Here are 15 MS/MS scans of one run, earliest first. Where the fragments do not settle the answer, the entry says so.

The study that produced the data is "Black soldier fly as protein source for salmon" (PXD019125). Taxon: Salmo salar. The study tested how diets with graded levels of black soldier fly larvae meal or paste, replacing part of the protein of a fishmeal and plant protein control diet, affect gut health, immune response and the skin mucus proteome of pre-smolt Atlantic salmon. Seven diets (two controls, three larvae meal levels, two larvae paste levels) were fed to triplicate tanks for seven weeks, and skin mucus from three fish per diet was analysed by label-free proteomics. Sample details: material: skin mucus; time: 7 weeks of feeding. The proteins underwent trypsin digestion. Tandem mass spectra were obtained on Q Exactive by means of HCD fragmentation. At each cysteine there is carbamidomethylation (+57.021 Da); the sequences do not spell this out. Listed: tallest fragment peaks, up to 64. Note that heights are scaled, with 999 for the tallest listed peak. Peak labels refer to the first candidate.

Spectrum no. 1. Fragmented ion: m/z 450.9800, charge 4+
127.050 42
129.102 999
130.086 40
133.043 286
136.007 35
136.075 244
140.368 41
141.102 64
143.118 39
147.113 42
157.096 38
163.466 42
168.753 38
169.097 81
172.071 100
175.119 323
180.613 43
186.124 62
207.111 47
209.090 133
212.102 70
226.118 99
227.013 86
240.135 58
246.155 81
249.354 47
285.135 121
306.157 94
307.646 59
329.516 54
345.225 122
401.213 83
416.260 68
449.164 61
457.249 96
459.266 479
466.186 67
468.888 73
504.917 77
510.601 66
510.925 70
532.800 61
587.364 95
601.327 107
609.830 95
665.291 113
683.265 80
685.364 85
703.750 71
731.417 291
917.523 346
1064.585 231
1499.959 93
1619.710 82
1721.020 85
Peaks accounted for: 175.119 y1+ +R, 246.155 y2+ +A, 345.225 y3+ +V, 459.266 y4+ +N, 587.364 y5+ +K, 731.417 y7+ +GS, 917.523 y9+ +SV, 1064.585 y10+ +F, 532.800 y10++, 601.327 y11++ +H, 401.213 y11+++, 685.364 y13++ +PA, 457.249 y13+++, 510.601 y14+++ +C, 172.071 b2+ +NG, 306.157 int. PAH, 466.186 int. CPAH, 133.043 imm C(cam)
Ranked matches:
1) NGVCPAHFSVGSKNVAR via the M+1 peak - 0.99

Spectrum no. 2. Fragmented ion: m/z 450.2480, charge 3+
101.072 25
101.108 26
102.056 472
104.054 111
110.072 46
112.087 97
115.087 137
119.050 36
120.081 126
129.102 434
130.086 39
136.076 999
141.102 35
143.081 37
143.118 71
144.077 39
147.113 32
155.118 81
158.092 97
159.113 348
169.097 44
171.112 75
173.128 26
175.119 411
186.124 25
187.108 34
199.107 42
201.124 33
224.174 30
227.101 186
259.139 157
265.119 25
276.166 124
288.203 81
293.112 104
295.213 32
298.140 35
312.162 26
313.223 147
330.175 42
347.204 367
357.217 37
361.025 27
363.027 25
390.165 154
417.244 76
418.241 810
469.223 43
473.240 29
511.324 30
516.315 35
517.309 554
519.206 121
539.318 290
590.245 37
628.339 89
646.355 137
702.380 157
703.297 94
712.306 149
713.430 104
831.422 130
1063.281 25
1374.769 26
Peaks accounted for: 175.119 y1+ +R, 276.166 y2+ +T, 347.204 y3+ +A, 418.241 y4+ +A, 517.309 y5+ +V, 646.355 y6+ +E, 313.223 b3+ +KLA, 539.318 b5+ +PE, 702.380 b6+ +Y, 831.422 b7+ +E, 158.092 y1-NH3+, 259.139 y2-NH3+, 330.175 y3-NH3+, 628.339 y6-H2O+, 224.174 b2-H2O+, 295.213 b3-H2O+, 101.108 a1+, 511.324 a5+, 115.087 int. AA-CO, 141.102 int. AP-CO, 143.081 int. AA, 143.118 int. VA-CO, 169.097 int. AP, 171.112 int. VA, 199.107 int. PE-CO, 227.101 int. PE, 265.119 int. EY-CO, 293.112 int. EY, 298.140 int. APE, 390.165 int. PEY, 519.206 int. PEYE, 102.056 imm E, 112.087 imm R-NH3, 136.076 imm Y
Ranked matches:
1) KLAPEYEVAATR via the M+1 peak - 0.99

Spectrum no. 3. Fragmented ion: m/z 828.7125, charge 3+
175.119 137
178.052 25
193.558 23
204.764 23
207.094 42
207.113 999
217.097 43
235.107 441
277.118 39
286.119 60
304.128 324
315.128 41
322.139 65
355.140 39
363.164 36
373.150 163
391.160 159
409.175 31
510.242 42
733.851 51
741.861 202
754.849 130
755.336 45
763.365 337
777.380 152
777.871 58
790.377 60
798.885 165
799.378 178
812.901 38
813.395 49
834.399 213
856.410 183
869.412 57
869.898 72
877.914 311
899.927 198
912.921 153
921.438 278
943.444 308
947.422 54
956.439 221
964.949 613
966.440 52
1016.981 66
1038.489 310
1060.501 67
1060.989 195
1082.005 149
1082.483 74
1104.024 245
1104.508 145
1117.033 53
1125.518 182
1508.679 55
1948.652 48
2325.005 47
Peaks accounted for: 175.119 y1+ +R, 763.365 y14++, 798.885 y15++ +A, 834.399 y16++ +A, 877.914 y17++ +S, 921.438 y18++ +S, 964.949 y19++ +S, 1038.489 y20++ +F, 1082.005 y21++ +S, 1125.518 y22++ +S, 235.107 b2+ +SF, 322.139 b3+ +S, 409.175 b4+ +S, 1508.679 y14-NH3+, 754.849 y14-NH3++, 790.377 y15-NH3++, 869.412 y17-NH3++, 912.921 y18-NH3++, 956.439 y19-NH3++, 217.097 b2-H2O+, 304.128 b3-H2O+, 391.160 b4-H2O+, 207.113 a2+
Ranked matches:
1) SFSSFSSSAAPMGSSR[Deamidated]MSSSSVRR - 0.30
2) SFSSFSSSAAPMGSSRMSSSSVR[Deamidated]R - 0.10
3) anything else - 0.60
Positional isomers that this scan does not fully resolve.

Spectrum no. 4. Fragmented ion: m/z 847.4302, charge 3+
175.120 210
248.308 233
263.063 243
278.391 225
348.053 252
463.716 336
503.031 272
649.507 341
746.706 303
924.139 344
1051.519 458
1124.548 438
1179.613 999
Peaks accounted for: 175.120 y1+ +R, 1051.519 y10+, 1179.613 y11+ +K, 463.716 b8++, 1124.548 b10+ +VV
Ranked matches:
1) ERHPGSFDVVHVKDSAGNIFATR via the M+1 peak - 0.60
2) anything else - 0.40

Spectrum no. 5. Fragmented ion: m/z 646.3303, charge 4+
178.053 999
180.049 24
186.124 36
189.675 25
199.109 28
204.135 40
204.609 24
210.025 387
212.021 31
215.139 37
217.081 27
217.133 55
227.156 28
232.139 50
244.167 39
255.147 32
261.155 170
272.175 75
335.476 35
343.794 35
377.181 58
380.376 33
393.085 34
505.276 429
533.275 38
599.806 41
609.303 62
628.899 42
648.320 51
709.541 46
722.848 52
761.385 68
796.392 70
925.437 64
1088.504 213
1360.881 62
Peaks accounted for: 204.135 y2+ +GK, 261.155 y3+ +G, 505.276 y5+ +PF, 796.392 y7+ +YQ, 925.437 y8+ +E, 1088.504 y9+ +Y, 761.385 y19+++, 186.124 y2-H2O+, 272.175 a2+
Ranked matches:
1) IWDTTQKEHLLKYEYQPFGGK via the M+1 peak - 0.75
2) IWDTTQ[Deamidated]KEHLLKYEYQPFGGK - 0.15
Either deamidation, or the instrument picked a heavier isotope.

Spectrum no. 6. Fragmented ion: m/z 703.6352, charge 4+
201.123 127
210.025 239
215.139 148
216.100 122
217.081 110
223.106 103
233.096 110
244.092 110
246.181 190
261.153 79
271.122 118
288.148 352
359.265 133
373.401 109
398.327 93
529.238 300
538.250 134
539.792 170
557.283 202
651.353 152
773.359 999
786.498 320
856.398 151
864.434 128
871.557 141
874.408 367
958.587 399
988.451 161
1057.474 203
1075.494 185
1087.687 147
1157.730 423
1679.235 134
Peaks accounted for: 246.181 y2+ +VK, 359.265 y3+ +I, 871.557 y8+, 958.587 y9+ +S, 1157.730 y11+ +AK, 786.498 y15++, 288.148 b2+ +MR, 557.283 b5+ +PTA, 773.359 b7+ +TD, 874.408 b8+ +T, 988.451 b9+ +N, 1075.494 b10+ +S, 538.250 b10++, 271.122 b2-NH3+, 856.398 b8-H2O+, 1057.474 b10-H2O+, 529.238 b10-H2O++, 201.123 int. SI, 215.139 int. IT, 216.100 int. TN, 217.081 int. TD
Ranked matches:
1) MRPTATDTNSYSITIAKSGQTLIIVK via the M+2 peak - 0.90

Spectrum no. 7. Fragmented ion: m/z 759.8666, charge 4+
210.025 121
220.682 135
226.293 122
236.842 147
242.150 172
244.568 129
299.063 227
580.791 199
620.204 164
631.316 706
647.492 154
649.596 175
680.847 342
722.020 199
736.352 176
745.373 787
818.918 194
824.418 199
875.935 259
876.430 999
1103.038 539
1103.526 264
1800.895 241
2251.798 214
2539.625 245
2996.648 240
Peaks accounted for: 580.791 y10++, 631.316 y11++ +T, 680.847 y12++ +V, 745.373 y13++ +E, 818.918 y14++ +F, 875.935 y15++ +N, 1103.038 y19++, 242.150 b3+ +LAG, 736.352 y13-H2O++, 876.430 y15++ isotope
Ranked matches:
1) LAGVCSKDPDLENFEVTLENNNRGSTR via the M+1 peak - 0.85
2) anything else - 0.15

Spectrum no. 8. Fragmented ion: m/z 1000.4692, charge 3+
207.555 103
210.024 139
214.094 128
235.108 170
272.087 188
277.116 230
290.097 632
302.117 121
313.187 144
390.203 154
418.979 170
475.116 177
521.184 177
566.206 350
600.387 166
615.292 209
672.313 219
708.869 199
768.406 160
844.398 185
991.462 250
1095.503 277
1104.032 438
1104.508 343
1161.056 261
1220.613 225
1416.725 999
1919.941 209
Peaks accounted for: 844.398 y7+, 991.462 y8+ +F, 1220.613 y10+ +TK, 1416.725 y12+ +PV, 708.869 y12++, 290.097 b3+ +SSD, 566.206 b5+ +FE, 1095.503 y19-NH3++, 272.087 b3-H2O+, 235.108 int. FS, 277.116 int. FE, 390.203 int. FEL
Ranked matches:
1) SSDFELLCQDGTTQPVTKFSECHLAK via the M+1 peak - 0.55
2) SSDFELLCQDGTTQ[Deamidated]PVTKFSECHLAK - 0.20
3) SSDFELLCQ[Deamidated]DGTTQPVTKFSECHLAK - 0.15
Either deamidation, or the instrument picked a heavier isotope.

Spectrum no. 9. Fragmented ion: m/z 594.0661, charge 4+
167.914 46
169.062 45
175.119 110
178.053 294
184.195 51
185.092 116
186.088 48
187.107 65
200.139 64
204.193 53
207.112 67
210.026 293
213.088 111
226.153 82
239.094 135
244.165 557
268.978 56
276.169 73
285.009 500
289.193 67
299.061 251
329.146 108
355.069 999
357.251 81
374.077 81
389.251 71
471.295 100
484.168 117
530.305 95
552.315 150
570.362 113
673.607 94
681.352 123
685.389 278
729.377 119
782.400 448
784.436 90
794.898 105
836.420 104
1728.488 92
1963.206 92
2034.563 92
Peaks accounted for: 244.165 y2+ +PK, 357.251 y3+ +L, 471.295 y4+ +N, 570.362 y5+ +V, 685.389 y6+ +D, 794.898 b15++
Ranked matches:
1) MPSFGFKGPKLEGPDVDVNLPK via the M+1 peak - 0.90

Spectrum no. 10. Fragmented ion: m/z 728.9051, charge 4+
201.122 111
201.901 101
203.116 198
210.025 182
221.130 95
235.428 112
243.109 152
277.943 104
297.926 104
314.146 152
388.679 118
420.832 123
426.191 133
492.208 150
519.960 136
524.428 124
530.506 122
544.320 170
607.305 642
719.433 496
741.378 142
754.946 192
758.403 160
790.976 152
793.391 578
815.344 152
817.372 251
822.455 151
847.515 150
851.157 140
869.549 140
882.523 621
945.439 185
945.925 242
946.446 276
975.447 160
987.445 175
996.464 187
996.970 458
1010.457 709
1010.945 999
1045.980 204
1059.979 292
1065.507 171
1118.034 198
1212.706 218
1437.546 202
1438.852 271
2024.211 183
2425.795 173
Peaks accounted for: 544.320 y5+, 869.549 y8+ +VLL, 1212.706 y12+, 719.433 y14++ +PK, 754.946 y15++ +A, 882.523 y18++ +ALA, 314.146 b4+
Ranked matches:
1) AGGQVMTFDQLALAAPKGQGTVLLSGPRK via the M+1 peak - 0.90

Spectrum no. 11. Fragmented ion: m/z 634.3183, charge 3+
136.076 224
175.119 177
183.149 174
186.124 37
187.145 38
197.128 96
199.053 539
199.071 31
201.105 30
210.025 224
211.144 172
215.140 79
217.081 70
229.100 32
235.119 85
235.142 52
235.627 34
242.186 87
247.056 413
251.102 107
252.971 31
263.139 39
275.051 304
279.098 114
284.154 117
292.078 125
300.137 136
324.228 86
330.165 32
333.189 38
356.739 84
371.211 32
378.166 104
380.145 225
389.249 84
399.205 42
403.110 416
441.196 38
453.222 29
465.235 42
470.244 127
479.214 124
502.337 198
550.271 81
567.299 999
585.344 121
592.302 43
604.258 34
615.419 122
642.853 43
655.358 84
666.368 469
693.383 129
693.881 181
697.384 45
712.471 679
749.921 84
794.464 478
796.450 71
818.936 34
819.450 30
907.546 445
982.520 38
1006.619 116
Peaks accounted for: 175.119 y1+ +R, 333.189 y3+ +SA, 470.244 y4+ +H, 235.627 y4++, 567.299 y5+ +P, 284.154 y5++, 666.368 y6+ +V, 794.464 y7+ +K, 907.546 y8+ +I, 1006.619 y9+ +V, 585.344 y10++ +Y, 642.853 y11++ +D, 693.383 y12++ +T, 749.921 y13++ +L, 292.078 b2+ +CM, 403.110 b3+ +Q[Ammonia-loss], 453.222 y4-NH3+, 550.271 y5-NH3+, 187.145 int. LT-CO, 197.128 int. VP, 199.071 int. TD-H2O, 215.140 int. LT, 217.081 int. TD, 235.119 int. PH, 235.142 int. YV-CO, 242.186 int. IK, 251.102 int. DY-CO, 263.139 int. YV, 279.098 int. DY, 330.165 int. LTD, 378.166 int. DYV, 380.145 int. TDY, 441.196 int. Q[Ammonia-loss]LTD, 479.214 int. TDYV, 136.076 imm Y, 693.881 y12++ isotope
Ranked matches:
1) CMQ[Ammonia-loss]LTDYVIKVPHSAR - 0.75
2) anything else - 0.25

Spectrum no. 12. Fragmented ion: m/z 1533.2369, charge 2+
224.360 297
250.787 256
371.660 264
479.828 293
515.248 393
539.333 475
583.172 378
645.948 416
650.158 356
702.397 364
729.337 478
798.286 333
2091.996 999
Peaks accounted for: 539.333 y5+, 702.397 y6+ +Y, 2091.996 y18+, 515.248 b6+, 729.337 b8+ +VD
Ranked matches:
1) SGDAAIVDMIPGKPMCVESFQEYPPLGR via the M+1 peak - 0.60
2) anything else - 0.40

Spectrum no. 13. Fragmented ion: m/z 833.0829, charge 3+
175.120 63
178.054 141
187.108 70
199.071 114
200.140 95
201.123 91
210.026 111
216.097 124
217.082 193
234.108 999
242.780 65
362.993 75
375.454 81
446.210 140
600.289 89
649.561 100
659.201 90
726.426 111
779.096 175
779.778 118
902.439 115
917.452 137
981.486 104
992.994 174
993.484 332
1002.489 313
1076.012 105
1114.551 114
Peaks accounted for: 234.108 y2+ +SQ, 981.486 y9+, 200.140 b2+ +AK, 446.210 b4+ +MD, 1002.489 b10+, 216.097 y2-H2O+, 217.082 y2-NH3+, 600.289 b6-H2O+, 992.994 b19-H2O++, 993.484 b19-NH3++, 201.123 int. LS
Ranked matches:
1) AKMDATAAELVEERDTALSFLSQ via the M+1 peak - 0.60
2) anything else - 0.40

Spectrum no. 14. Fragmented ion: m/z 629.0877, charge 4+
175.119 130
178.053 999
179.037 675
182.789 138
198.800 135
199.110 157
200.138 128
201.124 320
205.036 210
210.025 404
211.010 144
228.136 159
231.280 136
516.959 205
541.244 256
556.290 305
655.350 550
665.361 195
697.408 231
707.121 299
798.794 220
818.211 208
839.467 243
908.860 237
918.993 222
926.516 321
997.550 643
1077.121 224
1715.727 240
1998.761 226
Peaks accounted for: 175.119 y1+ +R, 556.290 y4+ +FFS, 655.350 y5+ +V, 839.467 y7+ +AL, 926.516 y8+ +S, 997.550 y9+ +A
Ranked matches:
1) SGIEVFWRPLSDKASALVFFSR via the M+1 peak - 0.90

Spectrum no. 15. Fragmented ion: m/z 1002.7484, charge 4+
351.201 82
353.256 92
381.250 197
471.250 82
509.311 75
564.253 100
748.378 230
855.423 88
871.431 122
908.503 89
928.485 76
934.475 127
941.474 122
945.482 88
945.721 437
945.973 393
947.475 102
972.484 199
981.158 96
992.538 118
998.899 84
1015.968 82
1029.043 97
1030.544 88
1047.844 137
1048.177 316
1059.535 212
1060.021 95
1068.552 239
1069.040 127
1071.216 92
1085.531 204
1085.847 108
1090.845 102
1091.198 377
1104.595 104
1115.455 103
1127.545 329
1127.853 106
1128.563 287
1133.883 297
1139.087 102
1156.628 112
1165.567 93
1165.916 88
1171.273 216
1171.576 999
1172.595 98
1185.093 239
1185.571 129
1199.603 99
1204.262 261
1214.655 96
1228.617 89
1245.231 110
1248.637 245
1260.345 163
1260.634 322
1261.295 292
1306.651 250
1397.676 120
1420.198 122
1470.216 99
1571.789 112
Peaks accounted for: 1156.628 y10+, 1059.535 y18++, 1185.093 y20++ +NH, 1306.651 y22++ +DK, 871.431 y22+++, 1420.198 y24++ +NL, 1571.789 y27++ +AMT, 1048.177 y27+++, 1091.198 y28+++ +E, 1133.883 y29+++ +Q, 1171.576 y30+++ +L, 1260.634 y33+++ +PAV, 945.721 y33++++, 1068.552 b10+, 945.973 b17++, 992.538 y9-NH3+, 509.311 int. PAVLQ
Ranked matches:
1) VEPAVLQEAMTNLDKNHDGEIN[Deamidated]FREFSMFLATLAR - 0.15
2) VEPAVLQEAMTNLDKNHDGEINFREFSMFLATLAR via the M+1 peak - 0.15
3) VEPAVLQEAMTNLDKN[Deamidated]HDGEINFREFSMFLATLAR - 0.10
4) VEPAVLQEAMTN[Deamidated]LDKNHDGEINFREFSMFLATLAR - 0.05
5) anything else - 0.55